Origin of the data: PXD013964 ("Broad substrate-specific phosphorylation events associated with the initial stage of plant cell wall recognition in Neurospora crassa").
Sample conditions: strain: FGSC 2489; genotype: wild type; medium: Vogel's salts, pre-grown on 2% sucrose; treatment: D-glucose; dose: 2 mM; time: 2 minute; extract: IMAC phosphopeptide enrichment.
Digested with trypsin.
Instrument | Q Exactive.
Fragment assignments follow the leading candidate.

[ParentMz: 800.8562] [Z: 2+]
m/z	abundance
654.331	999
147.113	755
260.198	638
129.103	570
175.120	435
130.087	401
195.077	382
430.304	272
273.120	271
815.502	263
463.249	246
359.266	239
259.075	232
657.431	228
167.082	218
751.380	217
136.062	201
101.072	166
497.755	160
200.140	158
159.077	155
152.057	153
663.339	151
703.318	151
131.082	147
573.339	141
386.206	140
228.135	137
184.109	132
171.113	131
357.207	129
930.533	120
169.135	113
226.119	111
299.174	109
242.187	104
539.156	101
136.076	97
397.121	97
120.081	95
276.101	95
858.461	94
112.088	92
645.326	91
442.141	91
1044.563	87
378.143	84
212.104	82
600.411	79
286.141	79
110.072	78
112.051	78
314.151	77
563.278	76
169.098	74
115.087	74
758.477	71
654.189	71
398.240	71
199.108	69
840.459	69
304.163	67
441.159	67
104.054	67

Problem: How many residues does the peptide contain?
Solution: Residue count: 15.

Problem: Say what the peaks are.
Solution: y_1 147.11, y_2 260.20, y_3 359.27, y_4 430.30, y_6 600.41, y_7 657.43, y_8 758.48, y_9 815.50, y_10 930.53, y_11 1044.56, b_2 276.10, y_1-H2O 129.10, y_1-NH3 130.09, y_2-H2O 242.19, b_2-CH4SO 212.10, b_2-NH3 259.08, a_1 101.07, internal-GGL 228.14, internal-GTGG 273.12, internal-GGLA 299.17, M immonium 104.05

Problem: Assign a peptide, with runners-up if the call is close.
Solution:
1. QM[Oxidation]S[Phospho]NNDGTGGLAVIK (99%)

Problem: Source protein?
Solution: non-specific serine/threonine protein kinase (vel, Q7RYQ4), residues 76 to 90.